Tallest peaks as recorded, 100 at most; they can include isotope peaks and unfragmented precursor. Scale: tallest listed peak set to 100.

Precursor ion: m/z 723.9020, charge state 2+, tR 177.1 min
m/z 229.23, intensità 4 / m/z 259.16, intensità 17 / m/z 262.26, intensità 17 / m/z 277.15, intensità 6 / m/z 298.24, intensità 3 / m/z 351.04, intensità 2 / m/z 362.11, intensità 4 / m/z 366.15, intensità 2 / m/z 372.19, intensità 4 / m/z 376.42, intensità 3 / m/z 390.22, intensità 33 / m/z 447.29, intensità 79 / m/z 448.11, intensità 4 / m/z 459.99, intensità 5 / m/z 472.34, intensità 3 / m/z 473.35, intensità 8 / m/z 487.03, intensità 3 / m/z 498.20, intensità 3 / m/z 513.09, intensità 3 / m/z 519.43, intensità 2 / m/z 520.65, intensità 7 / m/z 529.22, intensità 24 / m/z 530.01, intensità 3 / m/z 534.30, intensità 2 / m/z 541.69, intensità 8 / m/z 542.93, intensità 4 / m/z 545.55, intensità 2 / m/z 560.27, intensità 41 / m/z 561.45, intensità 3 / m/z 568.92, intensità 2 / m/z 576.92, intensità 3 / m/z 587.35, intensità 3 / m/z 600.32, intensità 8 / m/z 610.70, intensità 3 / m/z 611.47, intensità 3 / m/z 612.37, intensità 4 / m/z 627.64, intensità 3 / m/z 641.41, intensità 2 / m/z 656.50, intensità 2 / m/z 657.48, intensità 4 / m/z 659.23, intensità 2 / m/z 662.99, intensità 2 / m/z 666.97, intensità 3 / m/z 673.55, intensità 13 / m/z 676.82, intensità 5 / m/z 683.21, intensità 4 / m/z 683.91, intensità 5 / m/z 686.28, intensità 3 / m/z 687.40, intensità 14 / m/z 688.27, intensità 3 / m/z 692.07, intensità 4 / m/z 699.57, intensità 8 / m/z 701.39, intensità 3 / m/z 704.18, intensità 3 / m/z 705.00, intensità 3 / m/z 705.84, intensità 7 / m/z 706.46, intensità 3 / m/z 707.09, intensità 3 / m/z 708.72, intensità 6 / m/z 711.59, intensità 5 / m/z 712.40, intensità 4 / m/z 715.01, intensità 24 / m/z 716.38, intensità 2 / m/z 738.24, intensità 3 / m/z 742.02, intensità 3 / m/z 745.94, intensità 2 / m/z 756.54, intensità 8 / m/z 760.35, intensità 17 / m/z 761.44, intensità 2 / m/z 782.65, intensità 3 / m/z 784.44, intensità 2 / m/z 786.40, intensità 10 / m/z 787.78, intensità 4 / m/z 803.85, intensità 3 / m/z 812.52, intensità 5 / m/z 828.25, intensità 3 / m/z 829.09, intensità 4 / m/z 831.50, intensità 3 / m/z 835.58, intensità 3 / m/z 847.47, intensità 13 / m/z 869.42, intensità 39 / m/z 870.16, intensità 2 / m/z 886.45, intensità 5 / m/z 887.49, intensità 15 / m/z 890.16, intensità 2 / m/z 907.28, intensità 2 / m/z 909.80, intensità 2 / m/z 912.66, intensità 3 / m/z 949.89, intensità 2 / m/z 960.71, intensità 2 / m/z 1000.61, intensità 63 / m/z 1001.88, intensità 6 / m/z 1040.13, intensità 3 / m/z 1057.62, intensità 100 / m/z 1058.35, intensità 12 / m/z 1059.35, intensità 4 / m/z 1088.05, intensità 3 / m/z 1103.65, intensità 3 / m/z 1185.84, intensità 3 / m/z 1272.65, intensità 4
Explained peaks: 1057.62 y10; 447.29 y4; 1000.61 b9; 560.27 y5; 869.42 b8-18; 390.22 y3 or b3; 529.22 y10(2+); 715.01 p-18(2+); 259.16 b2-18; 262.26 y2; 760.35 y7; 887.49 b8; 687.40 b6; 673.55 y6; 847.47 y8; 600.32 b5; 277.15 b2; 448.11 y4+i; 1272.65 b12; 561.45 y5+i; 688.27 b6+i; 761.44 y7+i
Candidates, best first: {"(ac)-SFLPLSSILGQSR": "99%"}
Chemical formula: C65H107N17O20; Calculated mass: 1445.7878 Da; Matched intensity: 64%; Backbone bonds with an ion: 9 of 12; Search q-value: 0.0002; Neutral mass: 1445.789 Da

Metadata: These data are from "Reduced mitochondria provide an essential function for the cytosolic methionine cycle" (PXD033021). Species sampled: Paratrimastix pyriformis. Sample conditions: material: cells; tmt channels: differential centrifugation subcellular fractions (LOPIT). The peptides result from digestion with trypsin. The instrument was Orbitrap Fusion, and the fragmentation method was CID. Fragment tolerance: 0.5 m/z.